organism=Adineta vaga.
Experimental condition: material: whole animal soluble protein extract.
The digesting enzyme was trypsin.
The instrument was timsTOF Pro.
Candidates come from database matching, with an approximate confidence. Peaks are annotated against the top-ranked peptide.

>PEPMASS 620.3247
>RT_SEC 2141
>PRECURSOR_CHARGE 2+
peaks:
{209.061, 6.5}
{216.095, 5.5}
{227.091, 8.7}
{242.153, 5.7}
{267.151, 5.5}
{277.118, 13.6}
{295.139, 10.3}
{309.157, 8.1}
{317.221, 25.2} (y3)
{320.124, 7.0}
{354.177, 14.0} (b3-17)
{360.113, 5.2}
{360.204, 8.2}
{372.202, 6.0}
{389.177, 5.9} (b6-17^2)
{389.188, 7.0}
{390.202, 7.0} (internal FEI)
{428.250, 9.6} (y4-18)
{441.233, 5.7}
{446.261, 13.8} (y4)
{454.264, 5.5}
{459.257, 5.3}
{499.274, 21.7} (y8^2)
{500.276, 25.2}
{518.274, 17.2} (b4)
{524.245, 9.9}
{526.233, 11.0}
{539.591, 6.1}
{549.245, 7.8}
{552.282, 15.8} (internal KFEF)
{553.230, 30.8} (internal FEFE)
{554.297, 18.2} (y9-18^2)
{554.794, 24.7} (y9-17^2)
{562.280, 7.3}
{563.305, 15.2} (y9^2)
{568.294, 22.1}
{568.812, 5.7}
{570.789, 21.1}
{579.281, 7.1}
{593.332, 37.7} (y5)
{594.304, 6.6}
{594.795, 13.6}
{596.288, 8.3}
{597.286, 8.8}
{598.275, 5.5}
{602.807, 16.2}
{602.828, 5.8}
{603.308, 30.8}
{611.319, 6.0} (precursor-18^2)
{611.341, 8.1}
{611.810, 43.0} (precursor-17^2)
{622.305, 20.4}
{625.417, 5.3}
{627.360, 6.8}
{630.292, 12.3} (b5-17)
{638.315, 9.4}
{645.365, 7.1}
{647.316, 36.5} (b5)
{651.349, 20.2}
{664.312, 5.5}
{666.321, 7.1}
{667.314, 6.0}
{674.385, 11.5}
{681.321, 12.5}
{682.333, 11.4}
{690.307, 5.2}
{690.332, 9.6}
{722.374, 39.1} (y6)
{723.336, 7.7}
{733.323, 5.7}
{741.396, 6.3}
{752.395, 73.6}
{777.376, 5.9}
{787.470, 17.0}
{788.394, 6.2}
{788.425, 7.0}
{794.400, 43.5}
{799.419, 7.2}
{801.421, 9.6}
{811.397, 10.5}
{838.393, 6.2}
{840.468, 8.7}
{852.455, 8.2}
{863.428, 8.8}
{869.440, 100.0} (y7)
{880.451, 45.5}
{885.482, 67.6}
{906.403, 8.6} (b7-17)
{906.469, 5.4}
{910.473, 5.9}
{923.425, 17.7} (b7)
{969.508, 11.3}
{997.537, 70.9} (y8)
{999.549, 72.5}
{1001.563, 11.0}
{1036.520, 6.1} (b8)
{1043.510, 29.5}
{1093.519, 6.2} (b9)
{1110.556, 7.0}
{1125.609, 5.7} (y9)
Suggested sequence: NQKFEFEIGK
Posterior probability: 0.99
Formula: C57H86N14O17
Stretches of unproven order: none